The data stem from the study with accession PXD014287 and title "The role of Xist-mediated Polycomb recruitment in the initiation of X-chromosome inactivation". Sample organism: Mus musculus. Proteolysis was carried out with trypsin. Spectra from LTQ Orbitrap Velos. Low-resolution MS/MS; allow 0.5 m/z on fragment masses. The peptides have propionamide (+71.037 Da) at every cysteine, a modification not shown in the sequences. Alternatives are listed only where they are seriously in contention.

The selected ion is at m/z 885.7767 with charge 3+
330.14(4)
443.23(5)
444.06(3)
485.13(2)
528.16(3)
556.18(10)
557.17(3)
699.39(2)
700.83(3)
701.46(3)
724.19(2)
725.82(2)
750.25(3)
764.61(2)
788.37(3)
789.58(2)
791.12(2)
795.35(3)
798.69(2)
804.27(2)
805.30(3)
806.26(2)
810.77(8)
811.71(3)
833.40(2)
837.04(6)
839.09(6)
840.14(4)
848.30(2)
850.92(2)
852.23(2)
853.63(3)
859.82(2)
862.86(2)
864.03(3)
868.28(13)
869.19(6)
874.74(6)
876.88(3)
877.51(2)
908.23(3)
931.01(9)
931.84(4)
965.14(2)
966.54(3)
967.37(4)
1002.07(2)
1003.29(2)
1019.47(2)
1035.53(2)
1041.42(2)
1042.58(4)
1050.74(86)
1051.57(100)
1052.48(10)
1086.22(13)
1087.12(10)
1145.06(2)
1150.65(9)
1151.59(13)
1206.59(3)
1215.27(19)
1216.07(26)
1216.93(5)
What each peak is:
* 485.13 = b4
* 556.18 = b5
* 557.17 = b5 isotope
* 788.37 = y13++
* 795.35 = b8
* 839.09 = y14++
* 931.01 = y16++
* 966.54 = y17++
* 1050.74 = y19++
* 1086.22 = y20++
* 1150.65 = y21++
* 1215.27 = y22++
Peptide call: IIEEAPAAIATPAVFEHM(ox)EQCAVK
Estimated probability: 90%
Monoisotopic mass: 2654.3084 Da; Precursor error: -0.1 ppm; Cleavages seen: 8 of 23; Taxon: Mus musculus; Neutral mass: 2654.308 Da